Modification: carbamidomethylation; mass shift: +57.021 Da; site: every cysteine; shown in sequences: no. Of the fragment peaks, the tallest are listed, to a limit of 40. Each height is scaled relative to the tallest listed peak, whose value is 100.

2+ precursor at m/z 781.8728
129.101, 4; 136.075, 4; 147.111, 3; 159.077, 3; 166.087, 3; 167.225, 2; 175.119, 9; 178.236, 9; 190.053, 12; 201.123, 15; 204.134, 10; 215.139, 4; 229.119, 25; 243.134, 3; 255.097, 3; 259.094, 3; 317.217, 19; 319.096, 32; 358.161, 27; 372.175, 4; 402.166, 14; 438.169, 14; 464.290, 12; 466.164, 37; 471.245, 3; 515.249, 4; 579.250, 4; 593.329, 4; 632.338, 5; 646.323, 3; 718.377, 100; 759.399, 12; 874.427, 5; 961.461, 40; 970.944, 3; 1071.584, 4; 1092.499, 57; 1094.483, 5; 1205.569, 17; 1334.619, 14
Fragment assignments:
ion	m/z
y1	175.119
a2	201.123
internal EI-CO	215.139
b2	229.119
internal EI	243.134
internal EE	259.094
b3	358.161
internal EEI	372.175
b4	471.245
y4-NH3	515.249
y5	646.323
y6	759.399
y7	874.427
y8	961.461
y9	1092.499
y10	1205.569
y11	1334.619
Peptide: VEEIMSDLNEIDR
Assignment confidence: firm, 99%
Chemical formula: C64H107N17O26S
Calculated mass: 1561.7294 Da
Precursor mass error: +1.1 ppm
Cleavages seen: 8 of 12
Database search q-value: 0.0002
Order not shown by the fragments: V1-E2, N9-D12

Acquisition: The study covers Spodoptera frugiperda and Trichoplusia ni. The sample was digested using trypsin. Fragment m/z values are singly charged equivalents where a charge could be assigned, and as recorded otherwise.